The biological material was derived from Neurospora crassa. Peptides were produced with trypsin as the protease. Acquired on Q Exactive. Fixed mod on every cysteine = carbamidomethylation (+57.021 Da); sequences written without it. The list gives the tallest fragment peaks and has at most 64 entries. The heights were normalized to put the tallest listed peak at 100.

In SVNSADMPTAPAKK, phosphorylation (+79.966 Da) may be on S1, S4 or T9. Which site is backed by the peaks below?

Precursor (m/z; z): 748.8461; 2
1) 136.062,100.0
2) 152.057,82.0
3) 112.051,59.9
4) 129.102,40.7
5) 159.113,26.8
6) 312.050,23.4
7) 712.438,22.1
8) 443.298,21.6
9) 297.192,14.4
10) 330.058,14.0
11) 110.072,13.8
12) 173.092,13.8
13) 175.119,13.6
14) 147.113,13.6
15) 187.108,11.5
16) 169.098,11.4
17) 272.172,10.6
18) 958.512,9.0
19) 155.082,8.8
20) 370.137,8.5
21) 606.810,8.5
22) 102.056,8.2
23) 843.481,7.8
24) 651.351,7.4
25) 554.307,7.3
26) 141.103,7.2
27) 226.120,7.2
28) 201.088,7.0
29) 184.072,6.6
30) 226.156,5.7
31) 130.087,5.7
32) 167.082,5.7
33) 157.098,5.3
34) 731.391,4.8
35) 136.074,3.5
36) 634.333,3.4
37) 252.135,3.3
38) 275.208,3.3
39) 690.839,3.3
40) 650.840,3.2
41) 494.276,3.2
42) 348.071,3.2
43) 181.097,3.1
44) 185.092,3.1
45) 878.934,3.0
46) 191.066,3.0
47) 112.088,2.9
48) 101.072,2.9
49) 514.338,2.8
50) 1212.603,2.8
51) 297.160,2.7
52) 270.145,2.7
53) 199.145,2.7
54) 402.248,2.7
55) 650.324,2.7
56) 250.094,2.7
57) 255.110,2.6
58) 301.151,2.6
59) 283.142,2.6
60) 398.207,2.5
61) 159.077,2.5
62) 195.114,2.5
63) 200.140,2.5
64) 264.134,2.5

What is seen for b2 at 187.108 and b3 at 301.151 fits S4 and does not fit S1. Putting the modification on S4 matches y7 at 712.438, y8 at 843.481 and y9 at 958.512; putting it on T9 does not. The modified residue is S4: SVNS(+79.97)ADMPTAPAKK.

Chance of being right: 0.98
Fragment annotation:
- y1-H2O, 129.102
- y1-NH3, 130.087
- y1, 147.113
- a2, 159.113
- b2-H2O, 169.098
- b2, 187.108
- int. PTA-H2O, 252.135
- int. PTA, 270.145
- y2, 275.208
- b3-H2O, 283.142
- int. PAK, 297.192
- b3, 301.151
- y4, 443.298
- y5, 514.338
- y12-H3PO4++, 606.810
- y7, 712.438
- y8, 843.481
- y9, 958.512
- y12-H3PO4, 1212.603